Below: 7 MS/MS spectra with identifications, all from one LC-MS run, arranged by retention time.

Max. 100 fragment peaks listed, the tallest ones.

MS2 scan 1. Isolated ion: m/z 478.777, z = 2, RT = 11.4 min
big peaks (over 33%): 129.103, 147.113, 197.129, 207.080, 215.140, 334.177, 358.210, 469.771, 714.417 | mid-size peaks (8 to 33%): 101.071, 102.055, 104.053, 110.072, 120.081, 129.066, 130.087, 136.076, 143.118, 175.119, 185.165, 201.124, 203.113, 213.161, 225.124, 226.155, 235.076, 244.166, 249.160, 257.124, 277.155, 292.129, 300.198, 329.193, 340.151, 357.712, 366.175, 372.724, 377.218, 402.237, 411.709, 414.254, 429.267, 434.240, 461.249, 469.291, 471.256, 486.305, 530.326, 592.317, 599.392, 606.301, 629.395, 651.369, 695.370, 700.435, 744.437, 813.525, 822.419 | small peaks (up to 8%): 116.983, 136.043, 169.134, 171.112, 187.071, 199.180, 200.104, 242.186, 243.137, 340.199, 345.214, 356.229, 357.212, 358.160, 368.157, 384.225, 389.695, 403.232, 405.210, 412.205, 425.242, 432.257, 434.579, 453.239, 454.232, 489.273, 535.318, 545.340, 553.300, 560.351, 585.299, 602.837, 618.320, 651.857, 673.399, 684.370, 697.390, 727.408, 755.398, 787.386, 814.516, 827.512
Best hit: EIDLKNPK (99%)
Formula: C42H73N11O14; Theoretical neutral mass: 955.5338 Da; Bonds covered: 7 of 7; Organism: Methanococcus maripaludis; Stretches of unproven order: none
Labelled peaks: 102.055: a1, 129.103: y1-H2O, 130.087: y1-NH3, 147.113: y1, 215.140: a2, 225.124: b2-H2O, 226.155: y2-H2O, 243.137: b2, 244.166: y2, 300.198: y5 2+, 340.151: b3-H2O, 340.199: y3-H2O, 356.229: internal LKN, 357.212: internal DLK, 357.712: y6 2+, 358.160: b3, 358.210: y3, 414.254: y7 2+, 453.239: b4-H2O, 469.771: prec-H2O 2+, 471.256: internal DLKN, 486.305: y4, 599.392: y5, 695.370: b6-H2O, 697.390: y6-NH3, 714.417: y6

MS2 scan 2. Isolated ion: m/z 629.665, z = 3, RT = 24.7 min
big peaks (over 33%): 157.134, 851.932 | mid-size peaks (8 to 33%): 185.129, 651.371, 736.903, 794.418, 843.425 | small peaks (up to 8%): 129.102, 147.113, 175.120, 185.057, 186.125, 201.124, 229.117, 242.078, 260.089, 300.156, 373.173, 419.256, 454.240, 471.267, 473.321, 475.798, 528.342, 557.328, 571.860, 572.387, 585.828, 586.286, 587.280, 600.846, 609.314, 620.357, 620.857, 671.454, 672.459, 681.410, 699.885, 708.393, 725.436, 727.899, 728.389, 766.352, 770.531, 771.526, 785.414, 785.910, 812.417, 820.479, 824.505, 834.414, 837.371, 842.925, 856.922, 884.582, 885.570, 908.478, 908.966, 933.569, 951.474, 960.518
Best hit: ALDDGNTSYLRPLPGAAR (99%)
Formula: C81H131N25O27; Theoretical neutral mass: 1885.9646 Da; Bonds covered: 13 of 17; Organism: Methanococcus maripaludis; Stretches of unproven order: P12-L13, P14-A17
Labelled peaks: 157.134: a2, 175.120: y1, 185.129: b2, 201.124: internal LD-CO, 229.117: internal LD, 300.156: b3, 419.256: y8 2+, 454.240: y5-NH3, 471.267: y5, 475.798: y9 2+, 557.328: y10 2+, 600.846: y11 2+, 651.371: y12 2+, 681.410: y7, 699.885: y13-NH3 2+, 708.393: y13 2+, 727.899: y14-H2O 2+, 728.389: y14-NH3 2+, 736.903: y14 2+, 785.414: y15-H2O 2+, 785.910: y15-H2O 2+ isotope, 794.418: y15 2+, 812.417: b16-H2O 2+, 820.479: y8-NH3, 842.925: y16-H2O 2+, 843.425: y16-NH3 2+, 851.932: y16 2+, 908.478: y17 2+, 933.569: y9-NH3
Probable co-eluting peptide: DSGLNVVVGLRK [z=2] - 147.113: y1, 260.089: b3, 373.173: b4, 473.321: y4, 572.387: y5, 586.286: b6, 671.454: y6, 770.531: y7

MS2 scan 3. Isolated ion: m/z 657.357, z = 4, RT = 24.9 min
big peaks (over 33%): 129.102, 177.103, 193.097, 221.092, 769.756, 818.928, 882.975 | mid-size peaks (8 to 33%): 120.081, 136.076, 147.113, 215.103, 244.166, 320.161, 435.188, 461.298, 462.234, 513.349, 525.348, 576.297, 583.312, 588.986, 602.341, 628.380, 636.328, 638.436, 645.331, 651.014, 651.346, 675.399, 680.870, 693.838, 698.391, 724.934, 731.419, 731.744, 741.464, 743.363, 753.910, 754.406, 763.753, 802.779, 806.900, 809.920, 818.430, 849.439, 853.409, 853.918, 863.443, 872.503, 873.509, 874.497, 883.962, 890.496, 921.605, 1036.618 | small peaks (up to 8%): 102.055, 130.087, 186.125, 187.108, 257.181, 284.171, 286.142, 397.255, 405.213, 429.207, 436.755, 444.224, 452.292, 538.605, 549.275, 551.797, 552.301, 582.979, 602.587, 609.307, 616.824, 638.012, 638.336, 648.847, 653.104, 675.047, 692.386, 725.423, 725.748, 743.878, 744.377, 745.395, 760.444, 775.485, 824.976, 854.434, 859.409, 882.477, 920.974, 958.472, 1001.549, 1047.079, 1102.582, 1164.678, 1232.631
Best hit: GYVDVANKMEAVGKQDPSVIKLHK (99%)
Formula: C116H192N32O35S; Theoretical neutral mass: 2625.3949 Da; Bonds covered: 16 of 23; Organism: Methanococcus maripaludis; Stretches of unproven order: G1-Y2, A6-K8, E10-A11, G13-K14, P17-V19
Labelled peaks: 102.055: imm. E, 129.102: y1-H2O, 130.087: y1-NH3, 136.076: imm. Y, 147.113: y1, 193.097: a2, 221.092: b2, 284.171: y2, 286.142: internal DVA, 320.161: b3, 397.255: y3, 429.207: internal GKQD, 435.188: b4, 452.292: y8-H2O 2+, 461.298: y8 2+, 525.348: y4, 638.436: y5, 653.104: prec-NH3 4+, 675.399: y12 2+, 698.391: y19 3+, 724.934: y13 2+, 731.419: y20 3+, 769.756: y21 3+, 802.779: y22 3+, 824.976: y15 2+, 853.409: b16 2+, 853.918: b16 2+ isotope, 890.496: y16 2+, 1036.618: y9, 1047.079: y19 2+, 1164.678: y10
Probable co-eluting peptide: GFKEFKETEMIDRLPK [z=3] - 244.166: y2, 462.234: b4, 513.349: y4, 609.307: b5, 628.380: y5, 741.464: y6, 872.503: y7, 1001.549: y8

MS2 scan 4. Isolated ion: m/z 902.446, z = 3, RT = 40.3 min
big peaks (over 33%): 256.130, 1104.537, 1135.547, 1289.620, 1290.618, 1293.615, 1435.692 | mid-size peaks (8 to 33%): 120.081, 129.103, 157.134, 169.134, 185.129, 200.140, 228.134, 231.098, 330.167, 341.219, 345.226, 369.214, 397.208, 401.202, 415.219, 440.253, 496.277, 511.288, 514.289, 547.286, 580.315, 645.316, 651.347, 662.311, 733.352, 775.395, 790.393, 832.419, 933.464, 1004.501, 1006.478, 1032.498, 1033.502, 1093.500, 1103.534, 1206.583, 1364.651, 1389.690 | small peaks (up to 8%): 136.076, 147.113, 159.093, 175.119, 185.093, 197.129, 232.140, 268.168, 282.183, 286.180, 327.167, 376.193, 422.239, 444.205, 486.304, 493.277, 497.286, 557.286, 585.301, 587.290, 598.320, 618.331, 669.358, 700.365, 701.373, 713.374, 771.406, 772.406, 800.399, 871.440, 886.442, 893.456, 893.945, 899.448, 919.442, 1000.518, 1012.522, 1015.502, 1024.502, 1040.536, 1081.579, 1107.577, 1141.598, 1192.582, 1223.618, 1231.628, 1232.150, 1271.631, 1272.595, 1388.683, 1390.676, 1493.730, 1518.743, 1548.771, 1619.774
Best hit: NLSEIGVDAIEAGFPVSSEGEQESIK (99%)
Formula: C116H185N29O45; Theoretical neutral mass: 2704.3079 Da; Bonds covered: 14 of 25; Organism: Methanococcus maripaludis; Stretches of unproven order: N1-L2, S3-E4, G6-V7, D8-A9, E11-A12, G13-F14, G20-I25
Labelled peaks: 120.081: imm. F, 129.103: y1-H2O, 147.113: y1, 200.140: a2, 228.134: b2, 444.205: b4, 557.286: b5, 645.316: y12 2+, 713.374: b7, 790.393: y7, 899.448: b9, 919.442: y8, 1006.478: y9, 1012.522: b10, 1093.500: y10, 1192.582: y11, 1271.631: y12-H2O, 1272.595: y12-NH3, 1289.620: y12, 1290.618: y12 isotope, 1493.730: y14
Probable co-eluting peptide: SPAIAASAMATVDELSGGR [z=2] - 175.119: y1, 185.093: b2, 232.140: y2, 256.130: b3, 369.214: b4, 376.193: y4, 440.253: b5, 511.288: b6, 598.320: b7, 669.358: b8, 733.352: y7, 800.399: b9, 832.419: y8, 871.440: b10, 933.464: y9, 1004.501: y10, 1135.547: y11, 1206.583: y12, 1293.615: y13, 1364.651: y14, 1435.692: y15, 1548.771: y16

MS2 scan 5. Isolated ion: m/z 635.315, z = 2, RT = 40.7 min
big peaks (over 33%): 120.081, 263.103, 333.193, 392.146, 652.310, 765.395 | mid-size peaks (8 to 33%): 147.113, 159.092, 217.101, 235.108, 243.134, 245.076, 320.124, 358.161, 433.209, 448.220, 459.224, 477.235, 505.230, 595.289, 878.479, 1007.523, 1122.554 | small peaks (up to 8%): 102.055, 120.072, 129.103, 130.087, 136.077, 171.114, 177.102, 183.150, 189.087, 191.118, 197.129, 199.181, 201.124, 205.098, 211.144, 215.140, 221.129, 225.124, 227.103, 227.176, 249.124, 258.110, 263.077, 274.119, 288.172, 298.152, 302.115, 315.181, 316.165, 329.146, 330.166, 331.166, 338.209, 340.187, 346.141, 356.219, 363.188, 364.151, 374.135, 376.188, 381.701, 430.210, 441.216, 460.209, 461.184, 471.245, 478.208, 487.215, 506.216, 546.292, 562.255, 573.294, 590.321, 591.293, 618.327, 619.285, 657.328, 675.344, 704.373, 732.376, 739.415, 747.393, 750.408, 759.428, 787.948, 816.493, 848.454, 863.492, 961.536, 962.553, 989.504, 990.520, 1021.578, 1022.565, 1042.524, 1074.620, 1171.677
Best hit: FDELIGFDWK (99%)
Formula: C62H84N12O17; Theoretical neutral mass: 1268.6077 Da; Bonds covered: 9 of 9; Organism: Methanococcus maripaludis; Stretches of unproven order: none
Labelled peaks: 102.055: imm. E, 120.081: imm. F, 129.103: y1-H2O, 130.087: y1-NH3, 147.113: y1, 159.092: imm. W, 171.114: internal IG, 177.102: internal GF-CO, 199.181: internal LI-CO, 205.098: internal GF, 215.140: internal EL-CO, 225.124: internal EL-H2O, 227.176: internal LI, 235.108: a2, 243.134: internal EL, 245.076: internal DE, 263.103: b2, 274.119: internal DW-CO, 302.115: internal DW, 315.181: y2-H2O, 316.165: y2-NH3, 320.124: internal GFD, 333.193: y2, 338.209: internal ELI-H2O, 356.219: internal ELI, 358.161: internal DEL, 364.151: a3, 374.135: b3-H2O, 392.146: b3, 430.210: y3-H2O, 433.209: internal IGFD, 448.220: y3, 471.245: internal DELI, 477.235: a4, 487.215: b4-H2O, 505.230: b4, 595.289: y4, 652.310: y5, 657.328: b6-H2O, 765.395: y6, 878.479: y7, 989.504: y8-H2O, 1007.523: y8, 1122.554: y9

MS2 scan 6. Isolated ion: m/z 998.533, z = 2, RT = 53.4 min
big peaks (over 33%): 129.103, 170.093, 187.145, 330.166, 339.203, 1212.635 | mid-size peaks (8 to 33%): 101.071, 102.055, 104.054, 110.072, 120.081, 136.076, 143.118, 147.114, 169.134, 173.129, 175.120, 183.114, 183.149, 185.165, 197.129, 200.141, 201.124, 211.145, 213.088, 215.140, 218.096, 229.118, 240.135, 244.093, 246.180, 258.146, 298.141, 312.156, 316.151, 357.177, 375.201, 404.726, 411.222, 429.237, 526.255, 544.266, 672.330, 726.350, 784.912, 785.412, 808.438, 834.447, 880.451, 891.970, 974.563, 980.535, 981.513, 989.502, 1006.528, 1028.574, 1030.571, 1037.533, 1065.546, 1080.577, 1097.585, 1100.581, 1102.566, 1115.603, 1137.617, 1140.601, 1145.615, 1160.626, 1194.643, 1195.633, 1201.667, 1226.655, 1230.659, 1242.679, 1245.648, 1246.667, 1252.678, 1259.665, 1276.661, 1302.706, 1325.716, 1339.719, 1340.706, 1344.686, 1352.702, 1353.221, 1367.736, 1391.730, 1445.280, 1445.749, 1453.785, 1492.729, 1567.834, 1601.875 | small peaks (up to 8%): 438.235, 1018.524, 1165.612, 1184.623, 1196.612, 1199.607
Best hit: ESLVDISDYILDAVTKSK (90%)
Formula: C88H146N20O32; Theoretical neutral mass: 1995.0412 Da; Bonds covered: 6 of 17; Organism: Methanococcus maripaludis; Stretches of unproven order: E1-L3, D8-S17
Labelled peaks: 102.055: a1, 129.103: y1-H2O, 136.076: imm. Y, 147.114: y1, 312.156: b3-H2O, 330.166: b3, 411.222: b4-H2O, 429.237: b4, 526.255: b5-H2O, 544.266: b5, 1252.678: y11, 1339.719: y12, 1567.834: y14

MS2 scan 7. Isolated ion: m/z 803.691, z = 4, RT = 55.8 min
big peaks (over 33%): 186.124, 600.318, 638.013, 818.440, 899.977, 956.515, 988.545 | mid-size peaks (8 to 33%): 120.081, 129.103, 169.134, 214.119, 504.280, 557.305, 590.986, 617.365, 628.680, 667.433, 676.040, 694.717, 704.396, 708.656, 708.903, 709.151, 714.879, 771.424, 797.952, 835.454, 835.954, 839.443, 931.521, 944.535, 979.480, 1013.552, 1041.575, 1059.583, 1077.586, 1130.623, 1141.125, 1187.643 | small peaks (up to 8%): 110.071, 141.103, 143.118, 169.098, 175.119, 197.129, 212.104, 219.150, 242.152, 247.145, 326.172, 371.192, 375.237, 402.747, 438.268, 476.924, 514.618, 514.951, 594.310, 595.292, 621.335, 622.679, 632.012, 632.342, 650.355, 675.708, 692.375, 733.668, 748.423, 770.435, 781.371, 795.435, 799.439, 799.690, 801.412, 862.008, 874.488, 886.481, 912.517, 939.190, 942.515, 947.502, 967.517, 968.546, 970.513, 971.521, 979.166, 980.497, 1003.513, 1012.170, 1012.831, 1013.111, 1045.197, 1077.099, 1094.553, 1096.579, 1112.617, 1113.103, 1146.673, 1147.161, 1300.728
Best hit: RVANLIHAWTHEIQELLGAAGINSIESLR (99%)
Formula: C142H231N43O42; Theoretical neutral mass: 3210.7262 Da; Bonds covered: 20 of 28; Organism: Methanococcus maripaludis; Stretches of unproven order: R1-I6, W9-H11, S27-L28
Labelled peaks: 110.071: imm. H, 120.081: b2-NH3 2+, 175.119: y1, 242.152: internal IQ, 371.192: internal EIQ, 375.237: y3, 402.747: b7 2+, 438.268: b8 2+, 476.924: b12 3+, 504.280: y4, 514.618: b13 3+, 514.951: b13 3+ isotope, 557.305: b14 3+, 600.318: b15 3+, 617.365: y5, 638.013: b16 3+, 650.355: b11 2+, 667.433: b6, 675.708: b17 3+, 676.040: b17 3+ isotope, 694.717: b18 3+, 704.396: y6, 714.879: b12 2+, 771.424: b13 2+, 799.439: prec-NH3 4+, 799.690: prec-NH3 4+ isotope, 801.412: y7-NH3, 818.440: y7, 835.454: b14 2+, 835.954: y16 2+, 899.977: b15 2+, 931.521: y8, 956.515: b16 2+, 971.521: y9-NH3, 988.545: y9, 1041.575: b18 2+, 1059.583: y10, 1112.617: b20 2+, 1130.623: y11, 1141.125: b21 2+, 1187.643: y12, 1300.728: y13

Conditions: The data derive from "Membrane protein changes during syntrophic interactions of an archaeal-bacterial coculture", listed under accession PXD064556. Species listed for the study: Nitratidesulfovibrio vulgaris str. Hildenborough and Methanococcus maripaludis S2. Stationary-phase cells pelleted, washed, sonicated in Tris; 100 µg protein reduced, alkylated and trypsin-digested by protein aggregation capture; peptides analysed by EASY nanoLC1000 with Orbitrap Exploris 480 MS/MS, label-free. Experimental condition: treatment: monoculture; material: whole cells; medium: CCMA medium, anaerobic, 37 °C; time: stationary phase. Peptides were produced with trypsin as the protease. How were the spectra acquired? On Orbitrap Exploris 480, using HCD.